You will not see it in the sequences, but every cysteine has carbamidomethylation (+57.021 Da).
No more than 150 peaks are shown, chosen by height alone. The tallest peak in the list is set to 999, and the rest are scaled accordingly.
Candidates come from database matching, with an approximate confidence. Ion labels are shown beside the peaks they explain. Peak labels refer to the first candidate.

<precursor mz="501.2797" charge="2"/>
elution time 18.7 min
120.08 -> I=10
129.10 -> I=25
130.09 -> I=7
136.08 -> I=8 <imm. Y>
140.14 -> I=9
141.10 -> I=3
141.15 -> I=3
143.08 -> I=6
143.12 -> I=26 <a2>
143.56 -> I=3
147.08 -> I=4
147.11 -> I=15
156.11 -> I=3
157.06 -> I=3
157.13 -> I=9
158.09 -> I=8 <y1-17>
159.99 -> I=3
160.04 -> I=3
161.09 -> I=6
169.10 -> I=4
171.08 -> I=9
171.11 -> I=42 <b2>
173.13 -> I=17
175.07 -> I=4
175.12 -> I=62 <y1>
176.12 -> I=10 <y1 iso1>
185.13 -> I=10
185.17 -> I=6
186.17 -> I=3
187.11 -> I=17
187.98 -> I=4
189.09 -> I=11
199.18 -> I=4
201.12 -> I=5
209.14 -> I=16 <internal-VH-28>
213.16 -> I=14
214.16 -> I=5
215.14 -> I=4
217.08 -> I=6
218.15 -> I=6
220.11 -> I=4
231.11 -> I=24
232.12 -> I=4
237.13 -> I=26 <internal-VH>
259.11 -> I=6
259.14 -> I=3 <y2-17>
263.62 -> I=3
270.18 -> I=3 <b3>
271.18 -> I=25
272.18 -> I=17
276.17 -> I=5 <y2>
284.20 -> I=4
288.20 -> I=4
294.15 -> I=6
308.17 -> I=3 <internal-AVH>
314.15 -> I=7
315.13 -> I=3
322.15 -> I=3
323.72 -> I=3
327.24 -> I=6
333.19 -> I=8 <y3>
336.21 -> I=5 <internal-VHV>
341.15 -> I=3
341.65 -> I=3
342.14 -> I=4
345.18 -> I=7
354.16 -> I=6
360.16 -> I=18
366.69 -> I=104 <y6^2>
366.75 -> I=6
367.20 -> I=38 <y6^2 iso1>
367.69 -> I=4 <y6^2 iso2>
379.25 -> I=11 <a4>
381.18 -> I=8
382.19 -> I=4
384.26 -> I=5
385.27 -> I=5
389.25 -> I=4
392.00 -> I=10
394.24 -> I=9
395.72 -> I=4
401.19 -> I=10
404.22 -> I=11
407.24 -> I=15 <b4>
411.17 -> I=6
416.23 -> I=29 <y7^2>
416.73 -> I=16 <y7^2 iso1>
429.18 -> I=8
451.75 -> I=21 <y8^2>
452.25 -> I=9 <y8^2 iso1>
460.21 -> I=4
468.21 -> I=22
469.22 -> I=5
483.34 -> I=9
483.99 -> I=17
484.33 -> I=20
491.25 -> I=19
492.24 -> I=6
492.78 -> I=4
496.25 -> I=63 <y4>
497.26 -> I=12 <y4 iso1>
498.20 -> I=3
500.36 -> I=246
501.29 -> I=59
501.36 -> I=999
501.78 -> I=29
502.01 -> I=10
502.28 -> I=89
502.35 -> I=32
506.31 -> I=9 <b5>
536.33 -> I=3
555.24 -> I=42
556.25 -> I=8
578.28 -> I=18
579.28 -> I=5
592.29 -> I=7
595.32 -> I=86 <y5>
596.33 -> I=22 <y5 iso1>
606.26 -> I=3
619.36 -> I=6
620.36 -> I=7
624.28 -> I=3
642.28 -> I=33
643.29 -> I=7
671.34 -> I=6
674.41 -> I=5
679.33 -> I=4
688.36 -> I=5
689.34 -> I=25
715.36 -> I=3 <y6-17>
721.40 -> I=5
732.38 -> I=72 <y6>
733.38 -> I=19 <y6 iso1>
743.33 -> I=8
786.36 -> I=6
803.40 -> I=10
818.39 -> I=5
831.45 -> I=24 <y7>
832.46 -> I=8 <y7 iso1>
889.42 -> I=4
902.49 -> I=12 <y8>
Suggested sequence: VAVHVYGTR
Reliability: near certain, 99%
Alternative assignments: none
PTMs: none; Elemental formula: C45H72N14O12; Mass error: -0.6 ppm; Matched intensity: 26%

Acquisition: The proteins underwent trypsin digestion. Note that the data were acquired on LTQ Orbitrap Elite with HCD fragmentation.